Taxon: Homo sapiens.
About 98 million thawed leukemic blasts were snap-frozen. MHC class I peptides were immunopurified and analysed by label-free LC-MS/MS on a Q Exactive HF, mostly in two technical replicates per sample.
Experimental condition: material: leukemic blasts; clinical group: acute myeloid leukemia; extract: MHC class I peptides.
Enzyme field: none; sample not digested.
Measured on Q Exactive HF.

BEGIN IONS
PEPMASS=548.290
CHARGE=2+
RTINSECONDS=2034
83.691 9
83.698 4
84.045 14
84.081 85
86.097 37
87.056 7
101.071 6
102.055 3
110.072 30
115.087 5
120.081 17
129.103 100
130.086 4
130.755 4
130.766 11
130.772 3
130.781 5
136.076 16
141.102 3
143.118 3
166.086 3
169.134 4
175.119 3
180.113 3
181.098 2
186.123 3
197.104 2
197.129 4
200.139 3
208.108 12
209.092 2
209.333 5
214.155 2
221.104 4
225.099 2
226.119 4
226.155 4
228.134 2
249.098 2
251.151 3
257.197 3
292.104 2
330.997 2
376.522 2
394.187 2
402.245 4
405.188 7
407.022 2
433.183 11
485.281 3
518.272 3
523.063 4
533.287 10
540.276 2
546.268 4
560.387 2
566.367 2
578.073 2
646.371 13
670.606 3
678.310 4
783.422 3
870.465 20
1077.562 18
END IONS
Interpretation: QPSHLMRQV (99%)
Mods: none; Monoisotopic mass: 1094.5655 Da; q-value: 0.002; Protein match: Myb-binding protein 1A (MYBBP1A, Q9BQG0); Residues: 661-669; Order not shown by the fragments: Q1-P2, S3-H4, R7-V9
Labelled peaks: 402.245: y3, 533.287: y4, 646.371: y5, 870.465: y7, 226.119: b2, 228.134: y2-18, 208.108: b2-18, 209.092: b2-17, 433.183: b4-17, 546.268: b5-17, 101.071: a1, 84.045: imm Q-17, 86.097: imm L/I, 110.072: imm H